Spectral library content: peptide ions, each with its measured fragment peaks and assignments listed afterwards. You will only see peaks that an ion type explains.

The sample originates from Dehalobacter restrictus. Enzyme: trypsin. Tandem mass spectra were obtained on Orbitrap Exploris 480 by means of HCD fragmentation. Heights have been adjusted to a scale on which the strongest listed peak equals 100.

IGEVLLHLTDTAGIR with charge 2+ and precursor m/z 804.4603
[110.071:19] [imm(H)]
[171.113:11] [b2]
[175.119:19] [y1]
[185.165:6] [int(VL-CO)]
[187.144:9] [int(LT-CO)]
[201.124:8] [int(EV-CO)]
[213.160:6] [int(VL)]
[215.139:7] [int(LT)]
[229.119:9] [int(EV)]
[251.151:10] [int(LH)]
[286.140:19] [int(GEV)]
[300.156:32] [b3]
[371.229:15] [a4]
[399.224:41] [b4]
[484.313:12] [a5]
[492.268:25] [y9(2+)]
[512.308:20] [b5]
[517.310:30] [y5]
[548.809:9] [y10(2+)]
[605.351:11] [y11(2+)]
[632.336:8] [y6]
[733.385:38] [y7]
[747.917:7] [y14(2+)]
[762.452:14] [b7]
[846.468:57] [y8]
[983.527:100] [y9]
[1096.613:47] [y10]
[1209.696:22] [y11]
How sure: 0.99